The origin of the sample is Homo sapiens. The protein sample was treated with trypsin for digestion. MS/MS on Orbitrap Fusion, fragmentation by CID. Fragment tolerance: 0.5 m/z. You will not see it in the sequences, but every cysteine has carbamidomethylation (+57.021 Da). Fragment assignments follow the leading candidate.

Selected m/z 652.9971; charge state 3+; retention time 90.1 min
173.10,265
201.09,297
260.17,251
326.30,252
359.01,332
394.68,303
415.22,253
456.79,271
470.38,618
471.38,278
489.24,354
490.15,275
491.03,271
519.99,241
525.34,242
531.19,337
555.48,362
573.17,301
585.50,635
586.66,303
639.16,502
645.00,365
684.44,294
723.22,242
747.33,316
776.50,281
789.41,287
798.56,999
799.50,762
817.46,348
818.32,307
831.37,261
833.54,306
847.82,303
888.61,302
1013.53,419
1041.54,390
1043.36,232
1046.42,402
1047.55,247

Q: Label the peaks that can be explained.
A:
m/z 173.10: a2
m/z 201.09: b2
m/z 260.17: y2
m/z 470.38: y4
m/z 573.17: b6
m/z 684.44: y6
m/z 789.41: b8
m/z 798.56: y7
m/z 1046.42: b10
m/z 1047.55: b10 M+1

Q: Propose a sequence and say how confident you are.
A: {"AEVESGDTQELNVDPLLK": "confident"}

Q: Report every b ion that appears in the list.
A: b2, b6, b8 and b10.

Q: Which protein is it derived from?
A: Isoform 3 of Ligand-dependent corepressor (LCOR, Q96JN0-3), residues 731 to 748.

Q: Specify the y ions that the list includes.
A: y2, y4, y6 and y7.